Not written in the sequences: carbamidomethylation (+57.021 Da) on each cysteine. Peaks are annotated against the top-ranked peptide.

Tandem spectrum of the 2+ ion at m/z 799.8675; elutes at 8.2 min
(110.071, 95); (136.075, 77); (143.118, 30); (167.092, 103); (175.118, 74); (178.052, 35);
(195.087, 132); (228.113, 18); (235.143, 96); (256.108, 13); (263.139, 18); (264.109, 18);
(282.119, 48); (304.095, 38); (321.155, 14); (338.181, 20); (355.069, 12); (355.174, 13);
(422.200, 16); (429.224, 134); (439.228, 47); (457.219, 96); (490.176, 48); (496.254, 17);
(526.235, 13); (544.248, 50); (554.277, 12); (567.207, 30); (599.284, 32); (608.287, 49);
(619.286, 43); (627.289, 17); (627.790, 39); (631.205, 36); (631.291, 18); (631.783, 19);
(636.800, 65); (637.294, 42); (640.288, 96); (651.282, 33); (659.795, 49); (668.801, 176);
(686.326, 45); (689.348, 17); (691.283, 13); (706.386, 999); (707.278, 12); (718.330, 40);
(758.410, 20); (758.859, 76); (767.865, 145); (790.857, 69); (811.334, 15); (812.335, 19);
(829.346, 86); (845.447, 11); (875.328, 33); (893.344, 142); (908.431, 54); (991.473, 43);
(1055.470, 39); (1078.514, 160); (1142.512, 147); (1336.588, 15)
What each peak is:
175.118 → y1 +R
338.181 → y2 +Y
439.228 → y3 +T
706.386 → y6 +PGI
908.431 → y8 +SD
1055.470 → y9 +M(ox)
1142.512 → y10 +S
640.288 → y11++ +H
1336.588 → y12 +G
668.801 → y12++
718.330 → y13++ +V
263.139 → b2 +YV
457.219 → b4 +GH
544.248 → b5 +S
691.283 → b6 +M(ox)
893.344 → b8 +SD
321.155 → y2-NH3
422.200 → y3-NH3
1078.514 → y10-CH4SO
608.287 → y11-CH4SO++
631.783 → y11-NH3++
636.800 → y12-CH4SO++
659.795 → y12-H2O++
526.235 → b5-H2O
627.289 → b6-CH4SO
829.346 → b8-CH4SO
875.328 → b8-H2O
235.143 → a2
429.224 → a4
767.865 → prec-CH4SO++
790.857 → prec-H2O++
167.092 → internal-GH-CO
195.087 → internal-GH
264.109 → internal-GHS-H2O
282.119 → internal-GHS
110.071 → immonium H
136.075 → immonium Y
Peptide call: YVGHSM(ox)SDPGITYR
Confidence: very high
Modified residues: oxidation on M6; Calculated monoisotopic mass: 1597.7195 Da; Error: +0.6 ppm; Intensity explained: 82%; Bond coverage: 10 of 13; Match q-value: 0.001

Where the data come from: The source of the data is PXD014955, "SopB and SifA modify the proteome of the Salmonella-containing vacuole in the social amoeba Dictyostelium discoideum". Species listed for the study: Dictyostelium discoideum and Salmonella enterica subsp. enterica serovar Typhimurium str. 14028S. Protease used: trypsin. Mass spectrometer Q Exactive, fragmentation HCD.